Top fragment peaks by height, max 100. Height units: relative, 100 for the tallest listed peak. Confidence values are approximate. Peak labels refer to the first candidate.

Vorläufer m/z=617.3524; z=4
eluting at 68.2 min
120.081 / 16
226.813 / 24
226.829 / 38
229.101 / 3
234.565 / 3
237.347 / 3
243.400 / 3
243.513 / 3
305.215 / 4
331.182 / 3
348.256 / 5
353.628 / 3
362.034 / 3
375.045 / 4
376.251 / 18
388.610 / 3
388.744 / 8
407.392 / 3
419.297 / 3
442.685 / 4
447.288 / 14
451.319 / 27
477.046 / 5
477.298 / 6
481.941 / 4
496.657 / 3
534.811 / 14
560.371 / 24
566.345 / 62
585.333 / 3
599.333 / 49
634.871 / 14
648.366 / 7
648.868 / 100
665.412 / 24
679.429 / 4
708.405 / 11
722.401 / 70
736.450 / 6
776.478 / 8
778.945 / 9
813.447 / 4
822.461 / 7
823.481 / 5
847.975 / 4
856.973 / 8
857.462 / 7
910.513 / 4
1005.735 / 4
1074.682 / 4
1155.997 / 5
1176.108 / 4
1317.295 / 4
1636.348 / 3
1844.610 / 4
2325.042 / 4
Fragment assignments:
451.319 → y1
566.345 → y2
665.412 → y3
736.450 → y4
823.481 → y5
910.513 → y6
477.298 → b3++
534.811 → b4++
599.333 → b5++
648.868 → b6++
722.401 → b7++
778.945 → b8++
822.461 → b9++
813.447 → b9-H2O++
856.973 → b10-H2O++
857.462 → b10-NH3++
120.081 → imm. F
305.215 → whole tag
First choice: (tmtpro)-SK(tmtpro)EDEVFLSSAVDK(tmtpro) (confidence 99%)
PTMs: a TMTpro tag on the N-terminus, a TMTpro tag on K2 and a TMTpro tag on K14 | Formula: C91[13C]21H183N19[15N]6O35 | Calculated mass: 2465.3835 Da | Precursor error: -1.2 ppm | Intensity explained: 61% | Bond coverage: 11 of 13 | Source protein: Uncharacterized protein (Bd3693, Q6MH64) | Organism: Bdellovibrio bacteriovorus | Measured neutral mass: 2465.380 Da | Residues whose order the peaks leave open: S1-E3

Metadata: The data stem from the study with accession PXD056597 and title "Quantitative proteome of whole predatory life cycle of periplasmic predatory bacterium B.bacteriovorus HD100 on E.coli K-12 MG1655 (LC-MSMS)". The sample derives from Bdellovibrio bacteriovorus HD100. Sample conditions: strain: HD100 and K-12 MG1655; material: cell pellet; genotype: wild type; medium: Ca/HEPES buffer. Enzyme: trypsin. Analysis was carried out on Orbitrap Fusion Lumos.